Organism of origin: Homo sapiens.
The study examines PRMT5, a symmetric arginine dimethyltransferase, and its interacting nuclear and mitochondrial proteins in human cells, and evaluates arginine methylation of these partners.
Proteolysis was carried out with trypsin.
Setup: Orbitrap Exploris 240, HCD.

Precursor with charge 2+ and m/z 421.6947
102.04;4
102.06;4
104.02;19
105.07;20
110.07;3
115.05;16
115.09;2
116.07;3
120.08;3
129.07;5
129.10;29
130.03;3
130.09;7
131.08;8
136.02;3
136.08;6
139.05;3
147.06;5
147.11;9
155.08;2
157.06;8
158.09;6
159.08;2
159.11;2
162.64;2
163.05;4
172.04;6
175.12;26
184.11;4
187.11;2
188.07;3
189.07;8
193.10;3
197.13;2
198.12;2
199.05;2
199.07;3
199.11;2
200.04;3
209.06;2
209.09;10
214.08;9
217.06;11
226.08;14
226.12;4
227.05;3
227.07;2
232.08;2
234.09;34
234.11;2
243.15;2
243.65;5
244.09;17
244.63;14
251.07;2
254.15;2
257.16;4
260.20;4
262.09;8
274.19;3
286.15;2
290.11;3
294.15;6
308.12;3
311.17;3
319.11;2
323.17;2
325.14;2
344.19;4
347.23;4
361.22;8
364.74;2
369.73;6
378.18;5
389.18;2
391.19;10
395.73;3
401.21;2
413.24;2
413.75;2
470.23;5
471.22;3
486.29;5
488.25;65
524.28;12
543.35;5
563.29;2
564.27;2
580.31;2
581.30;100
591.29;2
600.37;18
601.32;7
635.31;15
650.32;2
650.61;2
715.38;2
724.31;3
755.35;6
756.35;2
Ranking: {"SC[Propionamide]GYSVR": "good, 90%"}
Mods: propionamide on C2
Monoisotopic mass: 841.3752 Da
Error: -0.5 ppm
Intensity explained: 32%
Bond coverage: 6 of 6
Taxon: Homo sapiens
Fragment assignments: 175.12 y1, 274.19 y2, 361.22 y3, 524.28 y4, 581.30 y5, 755.35 y6, 378.18 y6^2+, 262.09 b2, 319.11 b3, 158.09 y1-NH3, 257.16 y2-NH3, 344.19 y3-NH3, 563.29 y5-H2O, 564.27 y5-NH3, 234.09 a2, 290.11 internal GYS-H2O, 308.12 internal GYS, 136.08 imm Y